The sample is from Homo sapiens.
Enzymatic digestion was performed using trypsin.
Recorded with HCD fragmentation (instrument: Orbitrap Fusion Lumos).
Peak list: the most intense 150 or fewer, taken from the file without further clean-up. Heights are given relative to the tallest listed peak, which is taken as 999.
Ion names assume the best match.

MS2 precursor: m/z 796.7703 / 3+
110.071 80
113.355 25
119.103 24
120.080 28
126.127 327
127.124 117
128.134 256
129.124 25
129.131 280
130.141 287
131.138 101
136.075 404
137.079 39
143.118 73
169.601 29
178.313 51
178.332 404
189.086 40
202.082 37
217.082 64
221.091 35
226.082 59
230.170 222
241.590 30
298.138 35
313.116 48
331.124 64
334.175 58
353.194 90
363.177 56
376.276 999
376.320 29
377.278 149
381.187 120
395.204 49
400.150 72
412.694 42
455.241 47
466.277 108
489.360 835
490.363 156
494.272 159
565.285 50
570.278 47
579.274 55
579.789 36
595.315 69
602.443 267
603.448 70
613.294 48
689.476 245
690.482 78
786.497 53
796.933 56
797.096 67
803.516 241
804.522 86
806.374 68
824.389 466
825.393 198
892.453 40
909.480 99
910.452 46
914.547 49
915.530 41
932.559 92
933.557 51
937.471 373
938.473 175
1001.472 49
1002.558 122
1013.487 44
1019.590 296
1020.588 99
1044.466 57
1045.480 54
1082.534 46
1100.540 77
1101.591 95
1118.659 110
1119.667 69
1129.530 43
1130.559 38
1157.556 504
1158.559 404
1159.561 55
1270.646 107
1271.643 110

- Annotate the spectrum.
  110.07 immonium H, 126.13 reporter, 127.12 reporter, 128.13 reporter, 129.13 reporter, 130.14 reporter, 131.14 reporter, 136.08 immonium Y, 137.08 immonium Y 13C, 189.09 internal-SE-28, 202.08 internal-NS, 217.08 internal-SE, 221.09 internal-YG, 230.17 cleaved tag, 313.12 internal-SEN-18, 331.12 internal-SEN, 334.18 internal-IYG, 353.19 a4, 363.18 b4-18, 376.28 y1, 377.28 y1 13C, 381.19 b4, 395.20 internal-GSHI, 412.69 b9(2+), 466.28 a5, 489.36 y2, 490.36 y2 13C, 494.27 b5, 570.28 b12-18(2+), 579.27 b12(2+), 595.32 b6, 602.44 y3, 603.45 y3 13C, 689.48 y4, 690.48 y4 13C, 786.50 y5-17, 803.52 y5, 804.52 y5 13C, 806.37 b9-18, 824.39 b9, 825.39 b9 13C, 909.48 a10, 914.55 y6-18, 915.53 y6-17, 932.56 y6, 933.56 y6 13C, 937.47 b10, 938.47 b10 13C, 1002.56 y7-17, 1019.59 y7, 1020.59 y7 13C, 1082.53 b11-18, 1100.54 b11, 1118.66 y8, 1119.67 y8 13C, 1157.56 b12, 1158.56 b12 13C, 1159.56 b12 13C2, 1270.65 b13, 1271.64 b13 13C

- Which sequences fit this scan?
  VGSHITGGDIYGIVSENSLIK(+229.16)
Conf.: 99%

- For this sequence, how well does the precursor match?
  Calculated m/z 796.7706 implies an error of -0.4 ppm.

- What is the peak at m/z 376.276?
  What appears at m/z 376.276 is y1, namely the last residue (K), charge 1+.

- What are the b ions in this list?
  b4, b5, b6, b9, b10, b11, b12 and b13.